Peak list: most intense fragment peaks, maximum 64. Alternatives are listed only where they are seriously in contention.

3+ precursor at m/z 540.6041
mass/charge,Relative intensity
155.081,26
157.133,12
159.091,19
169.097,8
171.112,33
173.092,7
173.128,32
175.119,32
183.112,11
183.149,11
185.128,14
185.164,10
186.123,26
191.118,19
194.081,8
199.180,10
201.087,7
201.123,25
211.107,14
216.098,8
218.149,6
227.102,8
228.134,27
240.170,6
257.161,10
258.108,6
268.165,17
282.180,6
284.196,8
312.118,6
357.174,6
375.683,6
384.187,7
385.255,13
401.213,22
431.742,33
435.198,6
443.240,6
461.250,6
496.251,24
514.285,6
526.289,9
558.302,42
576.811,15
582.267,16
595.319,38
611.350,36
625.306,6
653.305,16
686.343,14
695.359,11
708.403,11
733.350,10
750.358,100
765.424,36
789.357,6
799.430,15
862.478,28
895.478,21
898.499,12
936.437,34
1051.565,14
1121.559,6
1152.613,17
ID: VQEAAGKWPAFMER
Probability: 99%
Mods: none; Monoisotopic mass: 1618.7926 Da; Precursor error: -1.3 ppm; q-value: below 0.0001; Organism: Ruegeria pomeroyi; Neutral mass: 1618.790 Da
Annotation: 159.091 immonium W, 175.119 y1, 211.107 b2-NH3, 228.134 b2, 257.161 internal-AGK, 357.174 b3, 375.683 y6++, 435.198 y3, 443.240 internal-AGKW, 582.267 y4, 653.305 y5, 750.358 y6, 936.437 y7, 1121.559 y9

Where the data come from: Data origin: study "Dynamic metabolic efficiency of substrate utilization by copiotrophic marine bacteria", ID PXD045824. Species in the dataset: Alteromonas macleodii and Ruegeria pomeroyi DSS-3. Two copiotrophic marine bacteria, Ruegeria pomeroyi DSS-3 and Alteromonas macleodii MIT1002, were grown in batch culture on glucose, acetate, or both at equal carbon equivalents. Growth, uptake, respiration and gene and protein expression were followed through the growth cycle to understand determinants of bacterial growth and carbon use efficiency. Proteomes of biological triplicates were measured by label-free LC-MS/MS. Sample conditions: strain: DSS-3; material: cells; medium: acetate. The protein sample was treated with trypsin for digestion. The spectra were recorded on Orbitrap Fusion.